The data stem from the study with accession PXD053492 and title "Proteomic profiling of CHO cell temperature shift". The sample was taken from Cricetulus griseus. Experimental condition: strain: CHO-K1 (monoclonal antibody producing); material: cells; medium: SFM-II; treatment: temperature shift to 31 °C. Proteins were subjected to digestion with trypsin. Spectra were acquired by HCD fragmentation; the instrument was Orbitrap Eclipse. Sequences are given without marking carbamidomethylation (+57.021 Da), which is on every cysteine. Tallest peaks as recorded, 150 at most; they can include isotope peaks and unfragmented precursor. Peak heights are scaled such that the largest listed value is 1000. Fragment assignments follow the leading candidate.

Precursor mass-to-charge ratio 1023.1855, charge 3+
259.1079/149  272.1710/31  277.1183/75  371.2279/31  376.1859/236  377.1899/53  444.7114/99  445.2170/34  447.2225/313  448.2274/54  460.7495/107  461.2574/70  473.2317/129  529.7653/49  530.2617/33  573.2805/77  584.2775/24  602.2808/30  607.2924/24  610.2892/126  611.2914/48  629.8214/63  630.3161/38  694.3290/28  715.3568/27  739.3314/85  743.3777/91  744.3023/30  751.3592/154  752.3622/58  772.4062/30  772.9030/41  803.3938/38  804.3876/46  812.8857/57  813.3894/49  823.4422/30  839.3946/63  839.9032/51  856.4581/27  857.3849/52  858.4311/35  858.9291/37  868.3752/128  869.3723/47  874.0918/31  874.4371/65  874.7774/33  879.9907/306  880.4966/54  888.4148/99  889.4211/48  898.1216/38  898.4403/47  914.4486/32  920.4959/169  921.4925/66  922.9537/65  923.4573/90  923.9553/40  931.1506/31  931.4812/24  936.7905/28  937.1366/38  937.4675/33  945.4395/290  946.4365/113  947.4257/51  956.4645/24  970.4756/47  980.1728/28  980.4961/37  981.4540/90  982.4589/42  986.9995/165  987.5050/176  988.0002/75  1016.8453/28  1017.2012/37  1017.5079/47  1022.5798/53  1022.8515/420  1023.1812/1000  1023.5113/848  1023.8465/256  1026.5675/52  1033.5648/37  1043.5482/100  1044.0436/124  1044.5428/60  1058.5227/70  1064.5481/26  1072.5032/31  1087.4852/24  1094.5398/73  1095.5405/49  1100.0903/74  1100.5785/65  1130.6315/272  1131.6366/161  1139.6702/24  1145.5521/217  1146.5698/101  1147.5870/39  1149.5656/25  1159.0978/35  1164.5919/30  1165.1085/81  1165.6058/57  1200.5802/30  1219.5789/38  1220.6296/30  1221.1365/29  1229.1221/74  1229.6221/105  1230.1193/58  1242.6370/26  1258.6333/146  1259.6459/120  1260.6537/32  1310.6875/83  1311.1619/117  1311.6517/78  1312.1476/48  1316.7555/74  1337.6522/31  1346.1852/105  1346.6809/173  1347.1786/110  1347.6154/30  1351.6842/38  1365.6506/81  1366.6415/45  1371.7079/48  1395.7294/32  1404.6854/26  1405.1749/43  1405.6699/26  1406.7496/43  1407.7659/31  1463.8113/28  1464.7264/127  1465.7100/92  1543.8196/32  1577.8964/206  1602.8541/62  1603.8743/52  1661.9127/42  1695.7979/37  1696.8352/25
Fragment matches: 460.7495 -> y7 2+, 744.3023 -> b6, 823.4422 -> y6, 857.3849 -> b7, 920.4959 -> y7, 921.4925 -> y7 M+1, 970.4756 -> b8, 1016.8453 -> parent-H2O 3+, 1017.2012 -> parent-NH3 3+, 1017.5079 -> b17 2+, 1033.5648 -> y8, 1130.6315 -> y9, 1131.6366 -> y9 M+1, 1200.5802 -> b10-H2O, 1242.6370 -> y10-NH3, 1337.6522 -> a11, 1347.6154 -> b11-H2O, 1365.6506 -> b11, 1406.7496 -> y11, 1464.7264 -> b12, 1602.8541 -> y13
Best match: YAQDEHLITFFVPVFEPLPPQYFIR with an M+1 precursor (medium, 75%); or none of these (very low, 25%)
Neutral mass: 3066.535 Da (M+1 peak)